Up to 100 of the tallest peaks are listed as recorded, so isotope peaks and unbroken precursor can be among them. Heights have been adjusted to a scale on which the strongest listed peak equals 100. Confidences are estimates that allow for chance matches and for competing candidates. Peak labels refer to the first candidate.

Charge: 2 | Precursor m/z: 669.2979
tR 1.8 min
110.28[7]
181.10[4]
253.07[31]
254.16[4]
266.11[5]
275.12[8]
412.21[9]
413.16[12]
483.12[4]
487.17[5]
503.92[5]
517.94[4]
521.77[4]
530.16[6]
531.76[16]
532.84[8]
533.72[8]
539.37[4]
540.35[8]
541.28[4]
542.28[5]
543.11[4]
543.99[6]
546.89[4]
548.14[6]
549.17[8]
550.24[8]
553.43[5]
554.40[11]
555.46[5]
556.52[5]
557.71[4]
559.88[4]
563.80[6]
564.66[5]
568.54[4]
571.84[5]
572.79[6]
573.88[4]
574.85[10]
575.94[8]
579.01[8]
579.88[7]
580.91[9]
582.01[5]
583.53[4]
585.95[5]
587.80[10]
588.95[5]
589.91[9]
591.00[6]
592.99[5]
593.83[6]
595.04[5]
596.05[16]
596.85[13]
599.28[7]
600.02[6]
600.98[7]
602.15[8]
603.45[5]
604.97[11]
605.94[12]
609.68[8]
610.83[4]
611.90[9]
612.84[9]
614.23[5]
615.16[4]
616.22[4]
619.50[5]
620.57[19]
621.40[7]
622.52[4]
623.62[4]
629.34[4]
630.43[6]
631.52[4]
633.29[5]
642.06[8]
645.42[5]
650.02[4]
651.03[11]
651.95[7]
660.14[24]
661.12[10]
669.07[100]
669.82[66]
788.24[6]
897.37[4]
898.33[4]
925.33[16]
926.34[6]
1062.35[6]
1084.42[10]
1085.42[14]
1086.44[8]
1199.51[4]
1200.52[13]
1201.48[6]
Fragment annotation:
b2	253.07
parent-H2O++	660.14
b9++	531.76
b8	925.33
y9	1085.42
y10	1200.52
y3	413.16
y9 isotope	1086.44
y4	550.24
y10 isotope	1201.48
b8 isotope	926.34
b7	788.24
b9	1062.35
Best candidate: HDSGYEVHHQ(deam)K
Assignment confidence: 0.35

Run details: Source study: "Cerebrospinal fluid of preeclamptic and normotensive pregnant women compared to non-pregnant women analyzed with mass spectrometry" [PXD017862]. The origin of the sample is Homo sapiens. Recorded for this sample: material: cerebrospinal fluid; clinical group: non-pregnant. Enzyme used for proteolysis: trypsin. Fragmentation by HCD; spectra measured on Orbitrap Fusion Lumos. Fragment masses are of low resolution, good to about 0.5 m/z.